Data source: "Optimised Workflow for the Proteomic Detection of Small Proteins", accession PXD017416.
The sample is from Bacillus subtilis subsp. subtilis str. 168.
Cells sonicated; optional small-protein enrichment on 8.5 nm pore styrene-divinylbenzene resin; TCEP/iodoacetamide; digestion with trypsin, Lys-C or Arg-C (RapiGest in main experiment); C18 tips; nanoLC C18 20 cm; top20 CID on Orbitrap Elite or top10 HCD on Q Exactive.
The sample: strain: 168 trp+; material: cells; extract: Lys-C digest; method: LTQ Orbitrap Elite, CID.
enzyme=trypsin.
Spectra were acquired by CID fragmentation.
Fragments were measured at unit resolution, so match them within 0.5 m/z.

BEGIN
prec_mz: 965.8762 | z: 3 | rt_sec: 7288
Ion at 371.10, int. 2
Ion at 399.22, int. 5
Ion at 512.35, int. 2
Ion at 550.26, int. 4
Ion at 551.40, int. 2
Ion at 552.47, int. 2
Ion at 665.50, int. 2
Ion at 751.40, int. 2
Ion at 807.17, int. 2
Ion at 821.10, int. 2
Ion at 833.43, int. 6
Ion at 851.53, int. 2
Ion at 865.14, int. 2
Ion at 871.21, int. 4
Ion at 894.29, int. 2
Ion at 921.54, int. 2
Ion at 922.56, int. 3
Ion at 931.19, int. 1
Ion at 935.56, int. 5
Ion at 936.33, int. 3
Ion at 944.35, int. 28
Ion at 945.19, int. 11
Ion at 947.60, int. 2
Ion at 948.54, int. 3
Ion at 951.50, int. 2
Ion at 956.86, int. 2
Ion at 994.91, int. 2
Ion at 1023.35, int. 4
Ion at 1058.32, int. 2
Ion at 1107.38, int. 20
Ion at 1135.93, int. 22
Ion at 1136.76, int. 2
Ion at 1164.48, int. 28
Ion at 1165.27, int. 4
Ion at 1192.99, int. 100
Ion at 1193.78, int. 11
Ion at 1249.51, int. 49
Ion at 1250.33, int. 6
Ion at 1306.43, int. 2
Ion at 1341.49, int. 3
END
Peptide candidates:
1. TLAIIGGGPAGYAAAVSAAQQGRNVLLIDK [strong, 90%]
Chemical formula: C128H215N37O39 | Theoretical neutral mass: 2894.5978 Da | Matched intensity: 67% | Cleavages seen: 8 of 29 | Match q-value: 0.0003 | Protein match: Dihydrolipoyl dehydrogenase (acoL, O34324) | Position in protein: 2-31 | Protein's organism: Bacillus subtilis | Precursor neutral mass: 2894.607 Da
Marked peaks: 994.91 y19++; 1023.35 y20++; 1107.38 y22++; 1135.93 y23++; 1164.48 y24++; 1192.99 y25++; 1249.51 y26++; 1341.49 y28++; 399.22 b4+; 512.35 b5+; 851.53 b10+